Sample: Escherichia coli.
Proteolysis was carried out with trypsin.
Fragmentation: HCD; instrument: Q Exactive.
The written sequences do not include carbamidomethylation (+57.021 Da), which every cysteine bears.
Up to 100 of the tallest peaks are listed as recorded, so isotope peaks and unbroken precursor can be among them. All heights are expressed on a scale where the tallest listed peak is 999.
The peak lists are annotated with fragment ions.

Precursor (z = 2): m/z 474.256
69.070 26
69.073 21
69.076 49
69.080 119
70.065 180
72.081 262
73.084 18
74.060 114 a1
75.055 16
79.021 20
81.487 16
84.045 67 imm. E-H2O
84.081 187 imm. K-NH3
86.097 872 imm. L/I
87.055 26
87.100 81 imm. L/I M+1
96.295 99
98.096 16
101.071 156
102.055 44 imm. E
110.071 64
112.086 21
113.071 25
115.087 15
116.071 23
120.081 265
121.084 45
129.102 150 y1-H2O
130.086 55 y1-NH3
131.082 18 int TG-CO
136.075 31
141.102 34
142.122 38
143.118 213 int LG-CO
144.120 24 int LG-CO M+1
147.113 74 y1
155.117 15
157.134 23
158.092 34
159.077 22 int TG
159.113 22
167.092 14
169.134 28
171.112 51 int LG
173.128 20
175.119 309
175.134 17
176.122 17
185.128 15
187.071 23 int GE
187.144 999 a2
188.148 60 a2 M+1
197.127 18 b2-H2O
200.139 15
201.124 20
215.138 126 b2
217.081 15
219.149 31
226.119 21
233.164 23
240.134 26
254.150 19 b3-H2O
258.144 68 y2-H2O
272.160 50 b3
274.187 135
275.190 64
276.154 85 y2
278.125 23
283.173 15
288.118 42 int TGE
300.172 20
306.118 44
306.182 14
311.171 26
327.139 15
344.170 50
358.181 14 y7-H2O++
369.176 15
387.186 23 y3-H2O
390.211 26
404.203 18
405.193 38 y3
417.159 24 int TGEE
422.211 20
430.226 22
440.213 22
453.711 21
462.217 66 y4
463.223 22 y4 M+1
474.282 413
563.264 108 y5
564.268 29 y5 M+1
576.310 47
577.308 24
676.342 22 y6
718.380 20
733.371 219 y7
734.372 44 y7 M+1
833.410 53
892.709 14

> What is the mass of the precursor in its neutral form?
946.497 Da, which is the difference m/z − 1.00728 multiplied by 2.

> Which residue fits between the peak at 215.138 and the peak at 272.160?
A residue mass of 57.021, that of glycine (G), matches the observed gap of 57.022.

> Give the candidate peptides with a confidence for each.
TLGLTGEEK
Posterior probability: 99%
Lower-ranked matches: n/a

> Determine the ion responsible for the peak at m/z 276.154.
Assignment for m/z 276.154: y2, i.e. the last 2 residues (EK), charge 1+.

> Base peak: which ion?
That's a2 at m/z 187.144, in other words the first 2 residues (TL), charge 1+, minus CO.